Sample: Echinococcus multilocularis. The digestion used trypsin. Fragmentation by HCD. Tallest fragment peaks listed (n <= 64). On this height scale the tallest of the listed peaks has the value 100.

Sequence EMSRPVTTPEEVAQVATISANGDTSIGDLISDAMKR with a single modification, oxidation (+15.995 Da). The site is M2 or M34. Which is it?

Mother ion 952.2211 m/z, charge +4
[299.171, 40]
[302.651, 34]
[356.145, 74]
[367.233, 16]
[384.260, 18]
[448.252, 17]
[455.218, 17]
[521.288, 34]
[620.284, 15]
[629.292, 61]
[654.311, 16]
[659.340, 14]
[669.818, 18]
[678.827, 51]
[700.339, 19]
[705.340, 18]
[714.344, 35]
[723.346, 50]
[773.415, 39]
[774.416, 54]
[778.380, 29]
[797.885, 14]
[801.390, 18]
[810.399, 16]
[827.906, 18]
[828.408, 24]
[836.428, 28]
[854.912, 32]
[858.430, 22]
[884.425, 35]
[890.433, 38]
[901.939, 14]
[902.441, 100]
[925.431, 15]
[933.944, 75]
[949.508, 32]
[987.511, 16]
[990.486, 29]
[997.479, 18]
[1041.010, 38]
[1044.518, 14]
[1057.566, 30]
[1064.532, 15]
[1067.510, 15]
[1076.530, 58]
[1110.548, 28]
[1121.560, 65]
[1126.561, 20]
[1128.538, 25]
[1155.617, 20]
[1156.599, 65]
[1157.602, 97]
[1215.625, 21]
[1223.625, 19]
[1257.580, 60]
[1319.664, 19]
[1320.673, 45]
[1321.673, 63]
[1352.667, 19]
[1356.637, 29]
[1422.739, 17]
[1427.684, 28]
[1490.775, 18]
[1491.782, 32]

Judged by b8 at 902.441, y18 2+ at 933.944 and y10 at 1121.560, the fit is to M34 and not to M2. Site: M34. Peptide: EMSRPVTTPEEVAQVATISANGDTSIGDLISDAM(+15.99)KR.

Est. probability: 0.99
Interpreted peaks:
* 521.288 = y4
* 723.346 = y6
* 836.428 = y7
* 949.508 = y8
* 1064.532 = y9
* 1121.560 = y10
* 1321.673 = y12
* 1422.739 = y13
* 797.885 = y15 2+
* 854.912 = y16 2+
* 890.433 = y17 2+
* 933.944 = y18 2+
* 990.486 = y19 2+
* 1041.010 = y20 2+
* 1076.530 = y21 2+
* 700.339 = b6
* 801.390 = b7
* 902.441 = b8
* 1128.538 = b10
* 1257.580 = b11
* 629.292 = b11 2+
* 1356.637 = b12
* 678.827 = b12 2+
* 1427.684 = b13
* 714.344 = b13 2+
* 778.380 = b14 2+
* 827.906 = b15 2+
* 705.340 = y6-H2O
* 1057.566 = y10-CH4SO
* 858.430 = y17-CH4SO 2+
* 925.431 = y18-NH3 2+
* 1067.510 = y21-H2O 2+
* 884.425 = b8-H2O
* 620.284 = b11-H2O 2+
* 669.818 = b12-H2O 2+
* 1126.561 = b22-NH3 2+
* 299.171 = internal-VAQ
* 356.145 = internal-PEE
* 654.311 = internal-PEEVAQ
* 828.408 = b15 2+ 13C